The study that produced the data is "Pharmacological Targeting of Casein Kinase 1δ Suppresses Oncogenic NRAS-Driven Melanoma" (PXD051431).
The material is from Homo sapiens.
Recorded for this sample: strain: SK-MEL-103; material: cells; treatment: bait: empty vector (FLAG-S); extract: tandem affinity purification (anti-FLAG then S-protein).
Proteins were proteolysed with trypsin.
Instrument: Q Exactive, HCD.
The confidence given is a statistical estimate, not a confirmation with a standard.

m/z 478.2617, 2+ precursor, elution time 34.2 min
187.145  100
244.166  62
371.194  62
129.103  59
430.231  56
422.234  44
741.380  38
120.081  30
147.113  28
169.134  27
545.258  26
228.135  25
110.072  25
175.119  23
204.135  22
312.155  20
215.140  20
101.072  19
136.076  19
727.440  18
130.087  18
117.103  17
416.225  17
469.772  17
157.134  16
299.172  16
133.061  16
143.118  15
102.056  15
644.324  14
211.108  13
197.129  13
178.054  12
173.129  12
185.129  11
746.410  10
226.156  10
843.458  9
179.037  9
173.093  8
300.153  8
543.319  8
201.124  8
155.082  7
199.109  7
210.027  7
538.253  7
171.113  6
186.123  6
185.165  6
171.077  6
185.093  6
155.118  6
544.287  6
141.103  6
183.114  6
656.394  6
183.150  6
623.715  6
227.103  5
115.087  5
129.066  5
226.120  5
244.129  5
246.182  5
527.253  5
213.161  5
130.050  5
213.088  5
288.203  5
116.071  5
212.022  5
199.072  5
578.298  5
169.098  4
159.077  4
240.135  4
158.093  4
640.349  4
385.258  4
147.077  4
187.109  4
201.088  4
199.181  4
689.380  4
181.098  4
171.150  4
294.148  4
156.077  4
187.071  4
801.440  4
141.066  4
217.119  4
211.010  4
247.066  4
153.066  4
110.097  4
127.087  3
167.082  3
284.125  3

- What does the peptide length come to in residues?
  It has 9 residues.

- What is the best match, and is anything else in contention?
  TLPVDPEGK [0.99]

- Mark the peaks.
  187.145	a2
371.194	y7++
129.103	y1-H2O
430.231	y4
741.380	y7
147.113	y1
545.258	y5
204.135	y2
312.155	internal-PVD
215.140	b2
130.087	y1-NH3
102.056	immonium E
644.324	y6
197.129	b2-H2O
538.253	internal-PVDPE
186.123	y2-H2O
527.253	y5-H2O
187.109	y2-NH3
284.125	internal-PEG